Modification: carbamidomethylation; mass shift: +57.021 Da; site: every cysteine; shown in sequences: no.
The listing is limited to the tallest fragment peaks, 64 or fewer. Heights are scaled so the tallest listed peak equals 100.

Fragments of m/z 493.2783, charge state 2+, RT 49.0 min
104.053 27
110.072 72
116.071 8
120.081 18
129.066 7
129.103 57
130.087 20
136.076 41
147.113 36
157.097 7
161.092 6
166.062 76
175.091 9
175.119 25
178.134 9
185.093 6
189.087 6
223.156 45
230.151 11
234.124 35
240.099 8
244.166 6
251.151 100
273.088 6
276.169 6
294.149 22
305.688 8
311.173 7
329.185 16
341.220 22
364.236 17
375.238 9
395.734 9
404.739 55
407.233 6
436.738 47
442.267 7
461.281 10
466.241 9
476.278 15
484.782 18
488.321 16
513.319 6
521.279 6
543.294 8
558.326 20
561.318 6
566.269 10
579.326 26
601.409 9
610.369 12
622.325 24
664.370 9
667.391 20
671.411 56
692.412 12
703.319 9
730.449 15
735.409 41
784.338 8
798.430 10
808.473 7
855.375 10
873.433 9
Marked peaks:
147.113  y1 +K
294.149  y2 +M(ox)
407.233  y3 +L
521.279  y4 +N
622.325  y5 +T
735.409  y6 +L
436.738  y7^2 +H
251.151  b2 +IH
364.236  b3 +L
579.326  b5 +TN
692.412  b6 +L
129.103  y1-H2O
130.087  y1-NH3
230.151  y2-CH4SO
558.326  y5-CH4SO
671.411  y6-CH4SO
808.473  y7-CH4SO
404.739  y7-CH4SO^2
561.318  b5-H2O
223.156  a2
461.281  precursor-CH4SO^2
311.173  int(LTN-H2O)
329.185  int(LTN)
442.267  int(LTNL)
466.241  int(HLTN)
104.053  immonium M
110.072  immonium H
Putative peptide: IHLTNLM(ox)K 99%
PTMs: oxidation on M7
Calculated monoisotopic mass: 984.5426 Da
Share of listed intensity explained: 60%
Cleavages seen: 7 of 7
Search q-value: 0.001
Measured neutral mass: 984.542 Da

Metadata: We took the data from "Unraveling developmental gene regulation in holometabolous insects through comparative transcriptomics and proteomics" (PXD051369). The sample was obtained from Bombyx mori. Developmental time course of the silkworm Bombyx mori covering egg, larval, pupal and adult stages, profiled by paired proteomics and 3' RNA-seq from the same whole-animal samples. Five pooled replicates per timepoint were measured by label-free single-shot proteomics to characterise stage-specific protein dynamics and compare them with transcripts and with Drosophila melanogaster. Sample details: material: whole animal; time: pupa, day 3 post-pupation; stage: pupa. Peptides were generated by digestion with trypsin. The spectra come from Orbitrap Exploris 480, and fragmentation was by HCD.